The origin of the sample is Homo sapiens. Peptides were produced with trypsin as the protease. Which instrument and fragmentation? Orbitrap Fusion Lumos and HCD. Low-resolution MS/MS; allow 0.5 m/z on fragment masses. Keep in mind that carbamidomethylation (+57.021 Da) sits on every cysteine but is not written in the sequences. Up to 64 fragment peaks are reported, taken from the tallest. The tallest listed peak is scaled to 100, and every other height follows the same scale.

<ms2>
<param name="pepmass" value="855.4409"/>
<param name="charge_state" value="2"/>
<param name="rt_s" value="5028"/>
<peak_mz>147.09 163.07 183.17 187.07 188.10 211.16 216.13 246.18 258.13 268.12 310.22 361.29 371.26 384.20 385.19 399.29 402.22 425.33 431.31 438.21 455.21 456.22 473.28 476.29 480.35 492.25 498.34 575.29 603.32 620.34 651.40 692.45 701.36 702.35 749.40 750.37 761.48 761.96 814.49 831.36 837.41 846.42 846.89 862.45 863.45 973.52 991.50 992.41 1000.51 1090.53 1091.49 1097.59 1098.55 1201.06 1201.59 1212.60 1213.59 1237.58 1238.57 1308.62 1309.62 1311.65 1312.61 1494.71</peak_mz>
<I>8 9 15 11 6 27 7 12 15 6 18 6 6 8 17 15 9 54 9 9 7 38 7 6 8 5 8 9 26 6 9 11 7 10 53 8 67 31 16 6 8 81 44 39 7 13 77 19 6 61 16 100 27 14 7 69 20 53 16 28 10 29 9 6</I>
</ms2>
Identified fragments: y1 = 147.09, y4 = 431.31, y6 = 651.40, y7 = 814.49, y9 = 1000.51, y10 = 1097.59, y11 = 1212.60, y12 = 1311.65, y14++ = 761.48, b4 = 399.29, b5 = 498.34, b3-H2O = 268.12, b5-H2O = 480.35, b7-H2O = 692.45, a4 = 371.26, a13 = 1308.62, a3 or y2-NH3 = 258.13, parent-H2O++ = 846.42, y11 M+1 = 1213.59, y12 M+1 = 1312.61
Interpretation: STPLVDPSVYGYGVQK
ID confidence: 99%
Modified residues: none
Elemental formula: C78H120N18O25
Monoisotopic mass: 1708.8672 Da
Precursor mass error: +0.0 ppm
Intensity explained: 38%
Bonds covered: 9 of 15
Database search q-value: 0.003
Source protein: Far upstream element-binding protein 3 (FUBP3, Q96I24)
Precursor neutral mass: 1708.867 Da
Cleavage: one end was not made by the enzyme